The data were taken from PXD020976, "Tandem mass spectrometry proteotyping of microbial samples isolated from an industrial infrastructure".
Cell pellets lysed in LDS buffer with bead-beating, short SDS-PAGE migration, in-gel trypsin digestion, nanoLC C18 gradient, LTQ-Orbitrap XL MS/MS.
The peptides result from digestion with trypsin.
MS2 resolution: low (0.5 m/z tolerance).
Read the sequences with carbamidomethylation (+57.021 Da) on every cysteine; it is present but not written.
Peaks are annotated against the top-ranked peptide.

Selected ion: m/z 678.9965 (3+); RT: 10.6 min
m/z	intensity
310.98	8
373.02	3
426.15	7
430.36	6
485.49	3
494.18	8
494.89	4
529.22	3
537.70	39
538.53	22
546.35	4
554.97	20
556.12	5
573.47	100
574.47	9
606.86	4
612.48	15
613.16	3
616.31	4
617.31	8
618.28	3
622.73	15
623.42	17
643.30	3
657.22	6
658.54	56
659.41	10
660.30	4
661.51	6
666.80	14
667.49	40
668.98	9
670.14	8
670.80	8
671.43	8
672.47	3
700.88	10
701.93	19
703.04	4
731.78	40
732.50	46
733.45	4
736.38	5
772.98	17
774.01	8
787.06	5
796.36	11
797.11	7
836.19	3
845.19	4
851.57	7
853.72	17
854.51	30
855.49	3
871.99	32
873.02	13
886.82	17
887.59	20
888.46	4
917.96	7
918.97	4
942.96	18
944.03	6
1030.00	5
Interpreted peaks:
ion	m/z
y5	546.35
y6	617.31
y9²⁺	494.18
y10²⁺	537.70
y11²⁺	573.47
y12²⁺	622.73
y13²⁺	658.54
y14²⁺	731.78
y15²⁺	796.36
y17²⁺	917.96
y17³⁺	612.48
b4-H2O	426.15
b13-H2O²⁺	700.88
b17-H2O²⁺	871.99
y6 isotope	618.28
Sequence: EAQDEFAVASQNKAEAAQK, very strong
PTMs: none
Calculated mass: 2033.9654 Da
Precursor mass error: +1.1 ppm
Matched intensity: 42%
Neutral mass: 2033.968 Da